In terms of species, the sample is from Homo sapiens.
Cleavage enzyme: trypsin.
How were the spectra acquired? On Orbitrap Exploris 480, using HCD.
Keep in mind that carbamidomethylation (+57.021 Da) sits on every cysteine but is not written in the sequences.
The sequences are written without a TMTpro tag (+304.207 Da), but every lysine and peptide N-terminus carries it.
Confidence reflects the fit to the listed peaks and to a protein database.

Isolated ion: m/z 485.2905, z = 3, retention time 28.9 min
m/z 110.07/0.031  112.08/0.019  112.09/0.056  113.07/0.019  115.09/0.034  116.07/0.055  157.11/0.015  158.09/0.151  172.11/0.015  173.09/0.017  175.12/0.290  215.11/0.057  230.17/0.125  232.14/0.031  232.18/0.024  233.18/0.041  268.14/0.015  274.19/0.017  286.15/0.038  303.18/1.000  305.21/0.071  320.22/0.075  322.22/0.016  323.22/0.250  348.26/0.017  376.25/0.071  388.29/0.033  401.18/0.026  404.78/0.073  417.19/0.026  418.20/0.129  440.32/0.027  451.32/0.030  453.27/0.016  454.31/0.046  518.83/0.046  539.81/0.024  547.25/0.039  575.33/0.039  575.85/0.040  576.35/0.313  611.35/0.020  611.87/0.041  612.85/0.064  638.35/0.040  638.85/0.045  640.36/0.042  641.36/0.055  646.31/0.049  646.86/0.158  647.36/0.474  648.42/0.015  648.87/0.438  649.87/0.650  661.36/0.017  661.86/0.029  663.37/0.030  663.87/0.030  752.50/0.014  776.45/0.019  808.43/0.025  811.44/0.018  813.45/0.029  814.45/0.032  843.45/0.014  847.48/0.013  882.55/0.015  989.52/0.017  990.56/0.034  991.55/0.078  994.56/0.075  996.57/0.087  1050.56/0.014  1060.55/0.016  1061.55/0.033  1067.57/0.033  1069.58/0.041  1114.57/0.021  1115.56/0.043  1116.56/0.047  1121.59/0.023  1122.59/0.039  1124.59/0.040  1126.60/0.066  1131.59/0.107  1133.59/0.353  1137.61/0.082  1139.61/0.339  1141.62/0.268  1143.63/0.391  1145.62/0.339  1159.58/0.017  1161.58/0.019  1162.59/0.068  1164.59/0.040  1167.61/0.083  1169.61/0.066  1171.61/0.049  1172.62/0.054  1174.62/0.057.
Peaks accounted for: 112.09 (Imm-R-NH3); 157.11 (y1-H2O); 158.09 (y1-NH3); 175.12 (y1); 215.11 (y2-NH3); 232.14 (y2); 286.15 (y3-NH3); 303.18 (y3); 305.21 (intact tag); 348.26 (a1); 376.25 (b1); 401.18 (y4-NH3); 404.78 (b2^2+); 418.20 (y4); 454.31 (b3^2+); 518.83 (b4^2+); 539.81 (y7^2+); 547.25 (y5); 576.35 (b5^2+); 611.87 (b6^2+); 646.31 (y6); 776.45 (int(KVED))
ID: AKVEDAGR
Confidence: 0.99
Chemical formula: C50[13C]14H110N14[15N]4O19; Matched intensity: 29%; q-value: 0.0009; From protein: Hemicentin-1 (HMCN1, Q96RW7); Organism: Homo sapiens; Neutral mass: 1452.850 Da